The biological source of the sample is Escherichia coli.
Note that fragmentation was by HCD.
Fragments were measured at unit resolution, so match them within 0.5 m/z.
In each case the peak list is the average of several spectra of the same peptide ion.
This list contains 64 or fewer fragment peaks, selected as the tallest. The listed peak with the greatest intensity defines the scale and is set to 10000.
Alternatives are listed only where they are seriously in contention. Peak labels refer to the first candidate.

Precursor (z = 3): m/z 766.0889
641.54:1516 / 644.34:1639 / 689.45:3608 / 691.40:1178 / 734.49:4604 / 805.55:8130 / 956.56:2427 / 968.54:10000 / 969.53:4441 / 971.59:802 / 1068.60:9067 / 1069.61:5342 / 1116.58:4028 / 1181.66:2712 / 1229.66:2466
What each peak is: y6 = 734.49, y7 = 805.55, y8 = 968.54, b10 = 1068.60, b11 = 1181.66, y8+i = 969.53, b10+i = 1069.61
Best hit: Q[Gln->pyro-Glu]KHPTIPIGLLM[Oxidation]YANLVFNK
Confidence: strong, 90%
Calculated monoisotopic mass: 2295.2449 Da
Share of listed intensity explained: 71%
Protein: Tryptophan synthase alpha chain (trpA, P0A877)
Species: Escherichia coli
Residues whose order the peaks leave open: Q1-L10, N15-K20